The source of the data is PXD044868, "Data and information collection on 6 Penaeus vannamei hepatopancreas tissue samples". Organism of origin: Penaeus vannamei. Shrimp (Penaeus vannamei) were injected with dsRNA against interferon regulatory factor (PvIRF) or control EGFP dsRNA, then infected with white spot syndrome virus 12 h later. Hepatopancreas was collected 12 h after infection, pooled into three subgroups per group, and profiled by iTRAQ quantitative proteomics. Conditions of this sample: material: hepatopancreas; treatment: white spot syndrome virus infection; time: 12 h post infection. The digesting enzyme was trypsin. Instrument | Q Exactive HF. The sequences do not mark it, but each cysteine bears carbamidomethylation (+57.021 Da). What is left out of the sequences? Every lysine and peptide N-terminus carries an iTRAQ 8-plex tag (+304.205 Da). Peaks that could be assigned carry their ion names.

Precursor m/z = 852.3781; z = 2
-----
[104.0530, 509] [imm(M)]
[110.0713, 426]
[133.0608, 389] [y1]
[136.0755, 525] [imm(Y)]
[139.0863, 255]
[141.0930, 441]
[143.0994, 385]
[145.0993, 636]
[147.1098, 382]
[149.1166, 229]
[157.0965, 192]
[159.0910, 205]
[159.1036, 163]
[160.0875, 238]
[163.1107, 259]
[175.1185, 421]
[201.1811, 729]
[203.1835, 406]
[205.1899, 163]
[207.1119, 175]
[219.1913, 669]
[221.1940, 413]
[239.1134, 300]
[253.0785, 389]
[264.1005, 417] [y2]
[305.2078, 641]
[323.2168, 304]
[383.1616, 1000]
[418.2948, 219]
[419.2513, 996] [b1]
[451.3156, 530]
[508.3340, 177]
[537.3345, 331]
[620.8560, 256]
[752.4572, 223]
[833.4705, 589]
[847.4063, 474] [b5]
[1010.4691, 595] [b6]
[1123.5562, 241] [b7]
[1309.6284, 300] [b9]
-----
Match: NPTDDYLEGMMN
Confidence: 99%
Modified residues: only the fixed ones; Molecular formula: C64[13C]7H110N17[15N]O26S2; Precursor error: -4.0 ppm; Bonds covered: 7 of 11; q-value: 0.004; Cleavage: one end was not made by the enzyme; Stretches of unproven order: P2-D5, E8-G9